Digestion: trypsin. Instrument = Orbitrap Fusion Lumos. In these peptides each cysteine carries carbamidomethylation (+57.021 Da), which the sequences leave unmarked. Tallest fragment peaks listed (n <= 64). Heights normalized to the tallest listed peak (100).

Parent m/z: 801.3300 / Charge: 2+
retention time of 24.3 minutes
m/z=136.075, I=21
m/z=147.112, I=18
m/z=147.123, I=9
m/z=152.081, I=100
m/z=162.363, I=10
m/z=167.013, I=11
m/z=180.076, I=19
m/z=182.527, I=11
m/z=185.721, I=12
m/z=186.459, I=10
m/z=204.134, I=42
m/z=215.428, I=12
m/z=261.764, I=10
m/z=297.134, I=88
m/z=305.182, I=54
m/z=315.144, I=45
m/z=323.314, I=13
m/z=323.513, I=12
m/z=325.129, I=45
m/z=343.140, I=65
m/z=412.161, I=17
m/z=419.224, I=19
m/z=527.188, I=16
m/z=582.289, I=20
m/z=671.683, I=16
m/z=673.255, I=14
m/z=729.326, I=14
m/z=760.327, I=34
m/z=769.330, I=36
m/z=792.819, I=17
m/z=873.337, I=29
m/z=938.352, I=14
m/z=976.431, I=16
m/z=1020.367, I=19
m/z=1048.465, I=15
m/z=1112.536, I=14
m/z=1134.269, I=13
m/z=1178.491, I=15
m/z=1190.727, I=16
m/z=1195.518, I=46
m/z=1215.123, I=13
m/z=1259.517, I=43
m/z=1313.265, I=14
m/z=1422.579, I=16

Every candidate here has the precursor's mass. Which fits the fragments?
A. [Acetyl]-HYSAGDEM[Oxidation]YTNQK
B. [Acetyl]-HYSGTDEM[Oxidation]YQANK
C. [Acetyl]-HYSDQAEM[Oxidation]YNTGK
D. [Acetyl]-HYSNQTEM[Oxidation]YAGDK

C, [Acetyl]-HYSDQAEM[Oxidation]YNTGK. b and y ions matched in the spectrum: 6 for A, 5 for B, 13 for C and 5 for D.

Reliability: 0.85
Assignments: 147.112 (y1), 204.134 (y2), 305.182 (y3), 419.224 (y4), 582.289 (y5), 729.326 (y6), 1259.517 (y11), 1422.579 (y12), 180.076 (b1), 343.140 (b2), 673.255 (b5), 873.337 (b7), 1020.367 (b8), 1195.518 (y11-CH4SO), 325.129 (b2-H2O), 412.161 (b3-H2O), 527.188 (b4-H2O), 152.081 (a1), 315.144 (a2), 769.330 (prec-CH4SO(2+)), 792.819 (prec-NH3(2+)), 136.075 (immonium Y)